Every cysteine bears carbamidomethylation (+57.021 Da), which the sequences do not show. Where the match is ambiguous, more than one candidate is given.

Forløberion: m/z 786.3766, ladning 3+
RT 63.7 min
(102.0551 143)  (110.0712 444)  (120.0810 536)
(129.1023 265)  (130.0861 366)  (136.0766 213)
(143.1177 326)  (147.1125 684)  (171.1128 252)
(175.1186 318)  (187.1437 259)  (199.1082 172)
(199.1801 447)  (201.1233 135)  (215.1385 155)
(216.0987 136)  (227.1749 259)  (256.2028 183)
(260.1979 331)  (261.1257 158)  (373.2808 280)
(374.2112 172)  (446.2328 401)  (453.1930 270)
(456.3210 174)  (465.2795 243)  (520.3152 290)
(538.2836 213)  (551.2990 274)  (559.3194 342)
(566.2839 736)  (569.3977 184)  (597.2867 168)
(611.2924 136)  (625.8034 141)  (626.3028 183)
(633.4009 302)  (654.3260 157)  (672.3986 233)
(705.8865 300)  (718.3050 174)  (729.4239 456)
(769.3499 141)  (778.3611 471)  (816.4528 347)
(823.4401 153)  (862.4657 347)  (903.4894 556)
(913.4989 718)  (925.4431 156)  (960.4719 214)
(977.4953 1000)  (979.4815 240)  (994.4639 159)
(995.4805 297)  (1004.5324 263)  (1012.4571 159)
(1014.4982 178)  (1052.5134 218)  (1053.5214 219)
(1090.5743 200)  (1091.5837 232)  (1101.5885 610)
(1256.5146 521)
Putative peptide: PPEELPDFSEDPTSSGLLAAER
Match probability: 99%
Lower-ranked matches: nothing close
Modifications: none | Chemical formula: C102H157N25O39 | Mass error: +0.4 ppm | Precursor neutral mass: 2356.108 Da
Peak identities:
mz,ion
566.2839,b_5
1101.5885,y_11
903.4894,y_9
120.0810,Imm-F
1256.5146,b_11
778.3611,b_7
729.4239,y_7
446.2328,y_4
816.4528,y_8
559.3194,y_5
175.1186,y_1
551.2990,y_11^2
453.1930,b_4
1004.5324,y_10
672.3986,y_6
538.2836,a_5
994.4639,b_9-18
1012.4571,b_9
925.4431,b_8
102.0551,Imm-E

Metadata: The study's record names Mus musculus and Rattus norvegicus. Digestion protease: trypsin.